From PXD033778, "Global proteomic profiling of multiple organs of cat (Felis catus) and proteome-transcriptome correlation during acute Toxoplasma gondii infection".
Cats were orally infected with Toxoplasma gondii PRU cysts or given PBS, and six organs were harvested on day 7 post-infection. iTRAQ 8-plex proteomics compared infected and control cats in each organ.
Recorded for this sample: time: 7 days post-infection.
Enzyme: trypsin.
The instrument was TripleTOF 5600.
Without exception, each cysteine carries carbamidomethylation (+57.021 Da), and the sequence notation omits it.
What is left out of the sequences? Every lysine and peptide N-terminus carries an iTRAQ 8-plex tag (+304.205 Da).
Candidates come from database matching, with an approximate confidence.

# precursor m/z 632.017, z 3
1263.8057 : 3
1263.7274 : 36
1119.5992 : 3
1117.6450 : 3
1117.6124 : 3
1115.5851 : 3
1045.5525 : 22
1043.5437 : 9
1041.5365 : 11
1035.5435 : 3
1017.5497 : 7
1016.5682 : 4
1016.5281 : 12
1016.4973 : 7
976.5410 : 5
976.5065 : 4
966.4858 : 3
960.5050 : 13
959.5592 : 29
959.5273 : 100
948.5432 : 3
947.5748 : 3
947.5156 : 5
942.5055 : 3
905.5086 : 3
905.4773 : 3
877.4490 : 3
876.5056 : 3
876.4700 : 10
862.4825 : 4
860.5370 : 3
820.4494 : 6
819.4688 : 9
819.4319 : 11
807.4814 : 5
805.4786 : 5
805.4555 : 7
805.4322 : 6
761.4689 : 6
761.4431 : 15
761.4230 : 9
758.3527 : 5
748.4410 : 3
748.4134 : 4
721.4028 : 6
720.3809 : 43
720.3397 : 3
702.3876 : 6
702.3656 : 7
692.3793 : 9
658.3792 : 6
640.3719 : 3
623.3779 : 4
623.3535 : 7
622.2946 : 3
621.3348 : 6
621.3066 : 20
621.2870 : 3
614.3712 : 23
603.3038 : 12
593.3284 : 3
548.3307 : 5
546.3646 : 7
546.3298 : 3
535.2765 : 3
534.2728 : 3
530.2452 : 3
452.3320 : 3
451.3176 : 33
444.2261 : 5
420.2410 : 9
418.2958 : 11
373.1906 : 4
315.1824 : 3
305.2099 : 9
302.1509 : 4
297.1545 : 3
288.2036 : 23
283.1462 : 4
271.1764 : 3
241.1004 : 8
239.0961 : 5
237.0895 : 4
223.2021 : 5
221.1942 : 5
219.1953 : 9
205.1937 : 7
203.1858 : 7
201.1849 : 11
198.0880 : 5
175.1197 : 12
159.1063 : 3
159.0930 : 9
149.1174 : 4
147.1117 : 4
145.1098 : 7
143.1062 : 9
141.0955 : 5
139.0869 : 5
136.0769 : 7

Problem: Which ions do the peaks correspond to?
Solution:
- 451.3176: y1 +K
- 614.3712: y2 +Y
- 761.4431: y3 +F
- 420.2410: b1 +D
- 534.2728: b3 +GG
- 621.3066: b4 +S
- 720.3809: b5 +V
- 876.4700: b7 +VG
- 947.5156: b8 +A
- 603.3038: b4-H2O
- 702.3656: b5-H2O
- 1016.5281: b9-H2O
- 1115.5851: b10-H2O
- 136.0769: immonium Y
- 305.2099: cleaved tag

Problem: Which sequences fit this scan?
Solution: DGGSVVGASVFYK (firm)

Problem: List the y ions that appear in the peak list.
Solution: y1, y2 and y3.

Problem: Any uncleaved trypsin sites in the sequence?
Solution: Count: 0.

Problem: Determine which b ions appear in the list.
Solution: b1, b3, b4, b5, b7 and b8.